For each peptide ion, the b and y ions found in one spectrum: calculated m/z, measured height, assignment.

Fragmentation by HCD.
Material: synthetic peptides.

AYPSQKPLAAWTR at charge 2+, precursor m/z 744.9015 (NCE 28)
175.119 20 y1
235.108 40 b2
462.246 20 y3
533.283 20 y4
535.809 20 y9++
547.251 20 b5
579.325 30 y10++
604.320 30 y5
627.851 999 y11++
709.383 50 y12++
717.404 10 y6
814.457 460 y7
942.552 90 y8
1070.611 30 y9
1157.643 40 y10
1254.695 80 y11

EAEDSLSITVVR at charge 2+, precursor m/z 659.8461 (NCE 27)
175.119 100 y1
201.087 180 b2
274.187 130 y2
330.130 50 b3
373.256 120 y3
445.157 40 b4
474.303 460 y4
532.189 50 b5
559.806 10 y10++
587.388 290 y5
645.273 30 b6
674.420 999 y6
732.305 10 b7
787.504 290 y7
874.536 230 y8
989.563 250 y9
1118.605 150 y10

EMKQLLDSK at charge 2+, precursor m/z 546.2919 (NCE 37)
147.113 250 y1
234.145 999 y2
261.090 10 b2
349.172 260 y3
389.185 20 b3
416.250 50 y7++
462.256 180 y4
481.771 20 y8++
517.244 60 b4
575.340 230 y5
630.328 20 b5
703.398 140 y6
831.493 130 y7

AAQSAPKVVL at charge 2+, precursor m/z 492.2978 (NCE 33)
132.102 619 y1
143.081 609 b2
231.170 320 y2
271.140 250 b3
278.197 60 y5++
358.172 100 b4
377.216 20 b8++
421.261 20 y8++
429.209 160 b5
458.334 90 y4
555.386 999 y5
626.424 210 y6
654.357 80 b7
713.456 420 y7
753.425 759 b8
841.514 40 y8
852.494 180 b9
912.551 20 y9

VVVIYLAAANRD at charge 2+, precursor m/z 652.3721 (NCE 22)
134.045 90 y1
199.144 589 b2
290.146 70 y2
298.213 819 b3
404.189 320 y3
411.297 470 b4
475.226 460 y4
546.263 719 y5
553.304 150 y10++
574.360 350 b5
585.853 280 b11++
617.300 949 y6
687.444 330 b6
730.384 619 y7
758.481 320 b7
829.518 140 b8
893.448 999 y8
900.555 100 b9
1006.532 480 y9
1105.600 559 y10

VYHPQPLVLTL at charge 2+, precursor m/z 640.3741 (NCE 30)
132.102 170 y1
233.150 999 y2
346.234 70 y3
361.685 70 b6++
400.198 300 b3
418.227 180 b7++
467.761 180 b8++
524.303 30 b9++
574.827 100 b10++
625.309 260 b5
655.439 10 y6
722.362 20 b6
835.446 390 b7
934.515 939 b8
1047.599 669 b9
1148.646 70 b10
1180.672 20 y10

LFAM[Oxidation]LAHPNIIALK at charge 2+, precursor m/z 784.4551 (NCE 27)
147.113 470 y1
260.197 330 y2
261.160 110 b2
331.234 250 y3
562.800 120 b10++
592.316 80 b5
618.860 120 y11++
619.342 160 b11++
654.379 659 y12++
727.913 130 y13++
768.498 999 y7
800.412 470 b7
905.557 689 y8
976.594 390 y9
1089.678 120 y10
1124.592 140 b10
1308.713 410 b12
1421.797 130 b13

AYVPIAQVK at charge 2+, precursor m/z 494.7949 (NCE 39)
147.113 80 y1
235.108 999 b2
246.181 170 y2
328.211 260 y6++
374.240 90 y3
445.277 509 y4
558.361 190 y5
655.414 659 y6
754.482 70 y7

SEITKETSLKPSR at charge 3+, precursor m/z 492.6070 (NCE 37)
175.119 170 y1
180.106 40 y3++
217.082 490 b2
244.153 20 y4++
262.151 40 y2
300.695 10 y5++
330.166 40 b3
344.211 20 y6++
359.204 999 y3
394.735 70 y7++
431.214 50 b4
459.256 100 y8++
487.299 290 y4
523.304 290 y9++
559.309 40 b5
573.828 360 y10++
600.383 150 y5
630.370 100 y11++
687.415 210 y6
694.891 10 y12++
788.462 380 y7
876.431 10 b8
917.505 410 y8
1045.600 60 y9
1146.648 20 y10

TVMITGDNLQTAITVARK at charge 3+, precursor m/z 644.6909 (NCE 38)
147.113 190 y1
201.123 999 b2
303.214 50 y2
332.164 220 b3
374.251 170 y3
473.319 110 y4
574.367 539 y5
607.864 80 y11++
687.451 310 y6
693.889 50 y13++
744.412 70 y14++
758.488 440 y7
800.954 40 y15++
859.536 829 y8
987.595 609 y9
1100.679 120 y10
1214.722 160 y11
1386.770 140 y13
1487.818 140 y14

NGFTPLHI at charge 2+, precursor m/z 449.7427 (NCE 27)
132.102 160 y1
172.072 519 b2
240.152 120 y4++
269.161 709 y2
290.676 60 y5++
319.140 490 b3
382.245 130 y3
420.188 50 b4
479.298 999 y4
580.345 939 y5
727.414 230 y6
784.435 260 y7

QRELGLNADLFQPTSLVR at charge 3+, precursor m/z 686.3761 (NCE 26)
175.119 60 y1
274.187 20 y2
336.706 180 y6++
400.735 20 y7++
406.225 50 b7++
414.210 10 b3
441.743 70 b8++
474.269 30 y8++
499.257 290 b9++
527.294 20 b4
555.799 170 b10++
629.333 70 b11++
672.404 999 y6
693.362 80 b12++
697.399 70 b6
800.462 290 y7
811.442 50 b7
947.531 290 y8
997.506 290 b9
1060.615 20 y9
1110.590 190 b10
1175.642 50 y10
1257.659 90 b11
1385.717 50 b12